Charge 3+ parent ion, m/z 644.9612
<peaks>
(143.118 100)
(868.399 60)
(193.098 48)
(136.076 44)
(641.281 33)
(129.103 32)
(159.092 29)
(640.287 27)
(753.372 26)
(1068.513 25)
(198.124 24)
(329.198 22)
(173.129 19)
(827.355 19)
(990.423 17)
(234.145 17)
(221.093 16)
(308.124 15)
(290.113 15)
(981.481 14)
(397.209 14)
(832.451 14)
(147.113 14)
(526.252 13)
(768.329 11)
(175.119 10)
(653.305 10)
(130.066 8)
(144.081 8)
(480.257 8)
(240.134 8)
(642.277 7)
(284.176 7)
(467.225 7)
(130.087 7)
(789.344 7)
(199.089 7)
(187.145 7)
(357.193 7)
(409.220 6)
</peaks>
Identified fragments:
147.113  y1
234.145  y2
397.209  y3
526.252  y4
641.281  y5
827.355  y6
990.423  y7
357.193  b2
129.103  y1-H2O
130.087  y1-NH3
143.118  a1
329.198  a2
136.076  imm Y
159.092  imm W
Assignment: [Carbamidomethyl]-LWEEAEKYWDEYSK, 70%
Observed mass: 1931.862 Da

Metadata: Sample: Clostridioides difficile 630. Proteins were subjected to digestion with trypsin. Acquisition: HCD on Q Exactive HF.